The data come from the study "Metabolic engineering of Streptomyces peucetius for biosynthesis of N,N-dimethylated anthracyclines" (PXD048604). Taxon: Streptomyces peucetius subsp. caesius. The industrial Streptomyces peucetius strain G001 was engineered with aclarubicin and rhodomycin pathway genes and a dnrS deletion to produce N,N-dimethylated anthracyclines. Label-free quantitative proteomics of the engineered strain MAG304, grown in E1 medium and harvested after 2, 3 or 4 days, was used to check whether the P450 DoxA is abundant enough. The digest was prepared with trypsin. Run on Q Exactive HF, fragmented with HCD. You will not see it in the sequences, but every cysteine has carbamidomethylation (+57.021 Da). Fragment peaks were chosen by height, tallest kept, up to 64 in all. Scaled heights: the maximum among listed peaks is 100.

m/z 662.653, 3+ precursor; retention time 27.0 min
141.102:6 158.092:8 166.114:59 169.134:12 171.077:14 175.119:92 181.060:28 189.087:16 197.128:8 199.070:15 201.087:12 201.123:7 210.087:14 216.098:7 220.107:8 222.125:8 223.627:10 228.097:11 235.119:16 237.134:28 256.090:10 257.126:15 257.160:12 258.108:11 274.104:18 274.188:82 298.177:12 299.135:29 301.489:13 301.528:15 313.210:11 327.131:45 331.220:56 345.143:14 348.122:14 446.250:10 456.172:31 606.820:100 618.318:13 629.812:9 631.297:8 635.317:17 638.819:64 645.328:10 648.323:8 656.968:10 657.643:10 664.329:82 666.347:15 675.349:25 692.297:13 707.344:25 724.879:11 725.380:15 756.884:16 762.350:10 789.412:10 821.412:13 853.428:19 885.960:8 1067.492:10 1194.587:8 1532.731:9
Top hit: ESGAEVHPVTLTGM[Oxidation]DDRR
Chance of being right: 0.90
Modifications: oxidation on M14 | Formula: C80H132N26O31S | Theoretical neutral mass: 1984.9273 Da | Share of listed intensity explained: 59% | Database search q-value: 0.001 | Neutral mass: 1984.937 Da | Order not shown by the fragments: E1-G3, P8-D15
Peak identities: y(1)-NH3 158.092, y(2)^2+ 166.114, internal PV-CO 169.134, y(1) 175.119, a(2) 189.087, internal PV 197.128, b(2)-H2O 199.070, internal AE 201.087, internal VT 201.123, internal SGA 216.098, y(3)^2+ 223.627, internal HP 235.119, internal VH 237.134, b(3)-H2O 256.090, internal GAE 258.108, b(3) 274.104, internal PVT 298.177, y(2)-H2O 313.210, b(4)-H2O 327.131, y(2) 331.220, b(4) 345.143, y(3) 446.250, b(5)-H2O 456.172, y(11)-CH4SO^2+ 606.820, y(11)-H2O^2+ 629.812, y(11)^2+ 638.819, prec-NH3^3+ 656.968, y(12)-CH4SO^2+ 675.349, b(7)-H2O 692.297, y(12)^2+ 707.344, y(13)^2+ 756.884, y(14)^2+ 821.412